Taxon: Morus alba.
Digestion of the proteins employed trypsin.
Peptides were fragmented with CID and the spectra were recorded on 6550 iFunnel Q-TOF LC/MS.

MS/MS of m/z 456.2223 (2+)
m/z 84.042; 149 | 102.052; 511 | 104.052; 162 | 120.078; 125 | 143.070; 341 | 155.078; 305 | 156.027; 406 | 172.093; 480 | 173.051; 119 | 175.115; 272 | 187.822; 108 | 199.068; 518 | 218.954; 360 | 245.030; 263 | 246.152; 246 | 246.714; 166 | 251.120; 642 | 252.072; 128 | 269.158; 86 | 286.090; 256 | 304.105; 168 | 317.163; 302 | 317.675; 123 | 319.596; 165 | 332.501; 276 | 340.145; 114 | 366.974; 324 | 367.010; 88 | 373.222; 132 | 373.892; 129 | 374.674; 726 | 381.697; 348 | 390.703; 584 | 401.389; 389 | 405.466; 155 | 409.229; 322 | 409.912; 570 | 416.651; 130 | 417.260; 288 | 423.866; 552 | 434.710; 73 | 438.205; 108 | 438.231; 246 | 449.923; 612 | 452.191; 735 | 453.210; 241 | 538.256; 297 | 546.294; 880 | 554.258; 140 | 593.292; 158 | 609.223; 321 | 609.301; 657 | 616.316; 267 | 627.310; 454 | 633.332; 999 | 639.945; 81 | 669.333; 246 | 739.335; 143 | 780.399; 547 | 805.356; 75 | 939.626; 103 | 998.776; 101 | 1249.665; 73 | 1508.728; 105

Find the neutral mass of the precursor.
Applying (m/z − 1.00728) × 2 yields 910.430 Da.

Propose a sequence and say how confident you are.
* MFSENKR, probability 99%

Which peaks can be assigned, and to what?
417.260	y3 +NKR
546.294	y4 +E
633.332	y5 +S
780.399	y6 +F
390.703	y6^2+
609.223	b5
616.316	y5-NH3
381.697	y6-H2O^2+
251.120	a2
104.052	M immonium

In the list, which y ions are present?
y3, y4, y5 and y6.

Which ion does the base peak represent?
The ion at m/z 633.332 is y5, corresponding to the last 5 residues (SENKR), charge 1+.